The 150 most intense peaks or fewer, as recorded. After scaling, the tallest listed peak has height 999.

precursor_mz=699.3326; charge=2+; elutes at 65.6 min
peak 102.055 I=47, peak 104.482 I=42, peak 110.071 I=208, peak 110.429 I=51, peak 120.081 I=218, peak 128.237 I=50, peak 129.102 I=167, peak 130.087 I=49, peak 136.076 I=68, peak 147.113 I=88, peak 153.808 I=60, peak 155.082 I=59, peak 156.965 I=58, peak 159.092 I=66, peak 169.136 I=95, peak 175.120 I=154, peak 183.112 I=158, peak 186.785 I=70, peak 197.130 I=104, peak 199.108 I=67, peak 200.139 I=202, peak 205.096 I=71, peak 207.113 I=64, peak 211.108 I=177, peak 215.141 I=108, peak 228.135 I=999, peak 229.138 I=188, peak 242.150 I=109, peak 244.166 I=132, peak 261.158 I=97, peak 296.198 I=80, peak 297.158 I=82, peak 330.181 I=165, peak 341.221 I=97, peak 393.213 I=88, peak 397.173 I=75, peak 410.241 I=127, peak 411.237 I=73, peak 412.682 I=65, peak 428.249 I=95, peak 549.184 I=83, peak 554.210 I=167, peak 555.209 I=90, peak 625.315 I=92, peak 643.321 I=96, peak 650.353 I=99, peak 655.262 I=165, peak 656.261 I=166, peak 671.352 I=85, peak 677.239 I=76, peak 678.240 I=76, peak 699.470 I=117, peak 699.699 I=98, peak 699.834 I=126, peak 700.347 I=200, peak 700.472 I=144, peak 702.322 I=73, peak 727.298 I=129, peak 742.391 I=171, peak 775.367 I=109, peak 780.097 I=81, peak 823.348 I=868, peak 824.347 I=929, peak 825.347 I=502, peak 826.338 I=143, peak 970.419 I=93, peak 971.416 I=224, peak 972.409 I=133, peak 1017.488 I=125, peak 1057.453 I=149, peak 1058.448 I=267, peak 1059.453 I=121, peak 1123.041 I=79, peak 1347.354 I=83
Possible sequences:
#1 LNISFPATGC[+119.0041]QK | fairly high, 85%
Mods: cysteinylation on C10
Formula: C59H96N16O19S2
Monoisotopic mass: 1396.6479 Da
Precursor error: +2.0 ppm
Matched intensity: 37%
Backbone bonds with an ion: 7 of 11
Source protein: Small ribosomal subunit protein eS6 (RPS6, P62753)
Residues: 3-14
Assigned peaks:
120.08,immonium F
129.10,y1-H2O
130.09,y1-NH3
147.11,y1
200.14,a2
211.11,b2-NH3
228.14,b2
229.14,b2 M+1
341.22,b3
410.24,b4-H2O
428.25,b4
549.18,int. PATGC[+119.0041]
554.21,y4
555.21,y4 M+1
655.26,y5
677.24,int. PATGC[+119.0041]Q
823.35,y7
970.42,y8
1057.45,y9

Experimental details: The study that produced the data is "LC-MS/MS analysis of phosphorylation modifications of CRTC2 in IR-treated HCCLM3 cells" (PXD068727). The sample was sourced from Homo sapiens. The proteins underwent trypsin digestion. The instrument in this experiment was Orbitrap Eclipse; ions were fragmented by HCD.